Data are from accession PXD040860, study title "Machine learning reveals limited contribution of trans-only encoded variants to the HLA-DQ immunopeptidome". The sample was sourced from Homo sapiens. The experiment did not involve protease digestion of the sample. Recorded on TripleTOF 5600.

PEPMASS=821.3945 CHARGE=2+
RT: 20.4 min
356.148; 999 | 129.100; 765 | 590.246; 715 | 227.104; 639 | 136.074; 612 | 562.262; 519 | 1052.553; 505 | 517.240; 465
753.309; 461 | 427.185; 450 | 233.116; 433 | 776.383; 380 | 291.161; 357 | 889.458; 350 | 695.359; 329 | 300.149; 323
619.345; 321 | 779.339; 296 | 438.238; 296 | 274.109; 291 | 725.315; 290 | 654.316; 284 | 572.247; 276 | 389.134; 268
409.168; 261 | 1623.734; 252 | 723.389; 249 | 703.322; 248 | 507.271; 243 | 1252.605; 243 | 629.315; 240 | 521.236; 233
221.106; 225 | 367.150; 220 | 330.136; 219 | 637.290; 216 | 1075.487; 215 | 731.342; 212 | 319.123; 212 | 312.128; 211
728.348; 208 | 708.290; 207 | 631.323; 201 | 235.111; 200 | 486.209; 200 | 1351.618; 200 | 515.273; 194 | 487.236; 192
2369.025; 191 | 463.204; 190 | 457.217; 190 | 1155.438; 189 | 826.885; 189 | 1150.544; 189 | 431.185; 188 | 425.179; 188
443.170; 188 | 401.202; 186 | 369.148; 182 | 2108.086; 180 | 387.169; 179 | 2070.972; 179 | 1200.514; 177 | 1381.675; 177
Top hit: YPEEAYIADLDAKSG
Confidence: 0.90
Mods: none; Formula: C73H108N16O27; Calculated mass: 1640.7570 Da; Precursor error: +10.6 ppm; Share of listed intensity explained: 34%; Bonds covered: 6 of 14; Protein: ATP-citrate synthase (ACLY, P53396); Measured neutral mass: 1640.774 Da; Order not shown by the fragments: Y1-P2, E4-A5, A8-A12, K13-G15
Labelled peaks:
y3	291.16
y8	776.38
y9	889.46
y10	1052.55
y12	1252.61
y13	1381.68
b5	590.25
b6	753.31
b12	1351.62
b5-H2O	572.25
b13-H2O²⁺	731.34
a6	725.32
int PEE	356.15
int PEEA	427.19
int PEEAYI	703.32
imm Y	136.07